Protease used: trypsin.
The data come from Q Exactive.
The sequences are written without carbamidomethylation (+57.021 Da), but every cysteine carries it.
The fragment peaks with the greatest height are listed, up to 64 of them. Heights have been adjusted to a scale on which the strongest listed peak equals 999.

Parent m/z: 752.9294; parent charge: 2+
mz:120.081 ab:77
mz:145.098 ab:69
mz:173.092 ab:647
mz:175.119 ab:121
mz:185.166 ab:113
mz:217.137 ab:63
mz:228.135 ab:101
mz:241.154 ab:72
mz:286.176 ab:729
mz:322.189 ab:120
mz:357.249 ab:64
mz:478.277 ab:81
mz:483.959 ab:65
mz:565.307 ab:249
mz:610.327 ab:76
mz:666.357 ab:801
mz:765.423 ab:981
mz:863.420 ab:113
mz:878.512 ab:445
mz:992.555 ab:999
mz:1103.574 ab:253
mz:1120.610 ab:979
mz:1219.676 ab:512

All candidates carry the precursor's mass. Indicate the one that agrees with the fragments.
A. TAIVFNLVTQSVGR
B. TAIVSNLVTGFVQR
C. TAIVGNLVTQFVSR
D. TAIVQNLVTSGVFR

TAIVQNLVTSGVFR, option D. How many b and y ions does each candidate match? 5 for A, 5 for B, 5 for C and 12 for D.

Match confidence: confident, 99%
Peak identities:
| m/z | ion |
|---|---|
| 120.081 | imm(F) |
| 145.098 | a2 |
| 173.092 | b2 |
| 175.119 | y1 |
| 228.135 | int VQ |
| 286.176 | b3 |
| 322.189 | y2 |
| 478.277 | y4 |
| 565.307 | y5 |
| 610.327 | b6-NH3 |
| 666.357 | y6 |
| 765.423 | y7 |
| 878.512 | y8 |
| 992.555 | y9 |
| 1103.574 | y10-NH3 |
| 1120.610 | y10 |
| 1219.676 | y11 |